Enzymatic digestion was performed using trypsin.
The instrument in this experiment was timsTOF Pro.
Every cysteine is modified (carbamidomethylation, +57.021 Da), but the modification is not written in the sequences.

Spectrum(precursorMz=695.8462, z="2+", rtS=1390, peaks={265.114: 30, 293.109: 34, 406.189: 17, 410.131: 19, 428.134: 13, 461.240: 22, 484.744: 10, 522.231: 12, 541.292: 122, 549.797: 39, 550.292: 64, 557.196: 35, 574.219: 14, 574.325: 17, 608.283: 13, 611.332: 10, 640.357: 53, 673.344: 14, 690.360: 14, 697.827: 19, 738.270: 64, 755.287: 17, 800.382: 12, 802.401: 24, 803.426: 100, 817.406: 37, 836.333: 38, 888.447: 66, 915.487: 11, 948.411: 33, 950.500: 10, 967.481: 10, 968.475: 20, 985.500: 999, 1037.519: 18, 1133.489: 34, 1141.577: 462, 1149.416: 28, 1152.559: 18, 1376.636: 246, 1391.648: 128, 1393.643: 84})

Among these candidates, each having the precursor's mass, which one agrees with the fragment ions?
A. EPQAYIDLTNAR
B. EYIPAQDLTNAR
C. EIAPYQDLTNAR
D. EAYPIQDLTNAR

Choice B (EYIPAQDLTNAR).

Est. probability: 0.99
Peaks accounted for:
- y4, 461.240
- y5, 574.325
- y7, 817.406
- y8, 888.447
- y9, 985.500
- y10^2, 549.797
- b2, 293.109
- b3, 406.189
- y7-NH3, 800.382
- y9-H2O, 967.481
- y9-NH3, 968.475
- y9-NH3^2, 484.744
- y10-NH3^2, 541.292
- a2, 265.114